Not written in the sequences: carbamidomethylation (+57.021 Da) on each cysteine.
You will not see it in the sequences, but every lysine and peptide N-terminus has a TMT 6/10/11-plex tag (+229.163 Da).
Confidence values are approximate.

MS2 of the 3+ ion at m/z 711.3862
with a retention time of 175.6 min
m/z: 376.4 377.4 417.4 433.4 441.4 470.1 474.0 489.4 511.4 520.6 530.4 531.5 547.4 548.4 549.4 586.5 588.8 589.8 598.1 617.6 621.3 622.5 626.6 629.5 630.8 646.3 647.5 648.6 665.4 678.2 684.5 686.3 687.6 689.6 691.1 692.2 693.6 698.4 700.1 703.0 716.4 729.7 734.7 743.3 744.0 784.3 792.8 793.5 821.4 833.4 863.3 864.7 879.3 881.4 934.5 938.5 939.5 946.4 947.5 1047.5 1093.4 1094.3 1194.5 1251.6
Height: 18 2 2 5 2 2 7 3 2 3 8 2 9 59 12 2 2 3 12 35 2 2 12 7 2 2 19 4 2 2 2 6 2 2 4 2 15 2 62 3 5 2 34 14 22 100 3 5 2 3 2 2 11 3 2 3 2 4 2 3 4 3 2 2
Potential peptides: {"GGDINFLFTGFSVN(deam)GK": "98%"}
Modifications: deamidation on N14
Elemental formula: C93[13C]8H152N20[15N]2O28
Calculated monoisotopic mass: 2131.1356 Da
Mass error: +0.6 ppm
Cleavages seen: 11 of 15
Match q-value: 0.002
Measured neutral mass: 2131.137 Da
Residues whose order the peaks leave open: G1-N5
Annotation: y1 (376.4) | y1 13C (377.4) | y2 (433.4) | y8^2 (520.6) | y3-H2O (530.4) | y3-H2O 13C (531.5) | b8^2 (547.4) | y3 (548.4) | y3 13C (549.4) | b9^2 (598.1) | b10-H2O^2 (617.6) | b10^2 (626.6) | y4-H2O (629.5) | y4 (647.5) | y4 13C (648.6) | b5 (686.3) | b11-H2O^2 (691.1) | b11^2 (700.1) | y5-H2O (716.4) | y5 or b12-H2O^2 (734.7) | b12^2 (743.3) | b13-H2O^2 (784.3) | b6 (833.4) | b15^2 (879.3) | y6 (881.4) | y7 (938.5) | y7 13C (939.5) | b7 (946.4) | b7 13C (947.5)

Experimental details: Species sampled: Mus musculus. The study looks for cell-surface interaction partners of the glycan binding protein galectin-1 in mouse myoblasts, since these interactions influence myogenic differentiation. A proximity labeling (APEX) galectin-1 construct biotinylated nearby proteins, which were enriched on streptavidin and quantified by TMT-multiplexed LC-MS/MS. Conditions of this sample: strain: C2C12; material: myoblast cells; treatment: APEX-galectin-1 proximity labeling; extract: streptavidin enrichment of biotinylated proteins. The protein sample was treated with trypsin for digestion. Mass spectrometer Orbitrap Fusion, fragmentation CID. Fragment m/z values are accurate only to about 0.5.